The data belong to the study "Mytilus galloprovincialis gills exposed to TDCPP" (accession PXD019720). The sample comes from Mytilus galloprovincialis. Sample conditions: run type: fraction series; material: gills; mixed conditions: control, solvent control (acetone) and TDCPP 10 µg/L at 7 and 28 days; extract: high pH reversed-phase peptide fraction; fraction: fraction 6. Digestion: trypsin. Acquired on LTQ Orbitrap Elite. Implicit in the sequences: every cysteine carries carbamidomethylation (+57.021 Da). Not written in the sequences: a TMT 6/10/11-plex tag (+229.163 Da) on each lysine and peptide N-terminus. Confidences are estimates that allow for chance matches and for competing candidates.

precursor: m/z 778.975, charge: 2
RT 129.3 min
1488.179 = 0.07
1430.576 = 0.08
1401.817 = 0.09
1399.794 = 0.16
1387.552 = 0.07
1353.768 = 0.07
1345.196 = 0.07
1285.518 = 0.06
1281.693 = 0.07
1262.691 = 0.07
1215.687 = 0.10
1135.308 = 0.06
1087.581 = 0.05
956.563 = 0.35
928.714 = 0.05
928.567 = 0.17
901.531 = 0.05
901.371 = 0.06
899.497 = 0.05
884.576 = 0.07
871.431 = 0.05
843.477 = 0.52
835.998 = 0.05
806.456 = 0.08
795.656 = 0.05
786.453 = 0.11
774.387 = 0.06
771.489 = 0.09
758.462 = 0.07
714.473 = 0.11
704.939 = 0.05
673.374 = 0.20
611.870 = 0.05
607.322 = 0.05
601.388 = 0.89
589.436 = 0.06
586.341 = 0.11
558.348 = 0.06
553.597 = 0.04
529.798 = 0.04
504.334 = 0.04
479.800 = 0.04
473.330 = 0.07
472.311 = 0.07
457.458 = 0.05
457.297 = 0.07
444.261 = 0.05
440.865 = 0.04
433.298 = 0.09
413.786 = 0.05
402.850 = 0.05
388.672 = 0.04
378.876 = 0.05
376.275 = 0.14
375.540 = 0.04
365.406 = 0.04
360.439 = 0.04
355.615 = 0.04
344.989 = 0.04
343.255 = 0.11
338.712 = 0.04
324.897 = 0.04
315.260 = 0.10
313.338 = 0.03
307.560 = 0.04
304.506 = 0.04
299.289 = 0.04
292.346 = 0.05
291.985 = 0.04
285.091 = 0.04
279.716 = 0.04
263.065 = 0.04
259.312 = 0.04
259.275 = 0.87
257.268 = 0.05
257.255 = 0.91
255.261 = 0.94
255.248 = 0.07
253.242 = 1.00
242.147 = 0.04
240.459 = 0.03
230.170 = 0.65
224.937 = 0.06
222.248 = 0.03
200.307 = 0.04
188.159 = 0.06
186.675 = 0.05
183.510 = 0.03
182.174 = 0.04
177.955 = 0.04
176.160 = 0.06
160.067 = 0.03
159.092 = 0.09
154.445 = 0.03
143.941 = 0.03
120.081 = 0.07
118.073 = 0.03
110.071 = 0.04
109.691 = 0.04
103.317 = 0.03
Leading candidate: LNESLGLPAGK [0.99]
Modified residues: only the fixed ones | Elemental formula: C64[13C]8H123N15[15N]2O20 | Explained intensity: 34% | Bond coverage: 10 of 10 | Source protein: Splicing factor 3A subunit 1 (MGAL_10B032753, A0A8B6DE93) | Organism: Mytilus galloprovincialis | Precursor neutral mass: 1555.935 Da
Assignments: 376.275 y1 +K, 433.298 y2 +G, 504.334 y3 +A, 601.388 y4 +P, 714.473 y5 +L, 771.489 y6 +G, 884.576 y7 +L, 343.255 b1 +L, 457.297 b2 +N, 586.341 b3 +E, 673.374 b4 +S, 786.453 b5 +L, 843.477 b6 +G, 956.563 b7 +L, 315.260 a1, 558.348 a3, 758.462 a5, 928.567 a7, 230.170 tag ion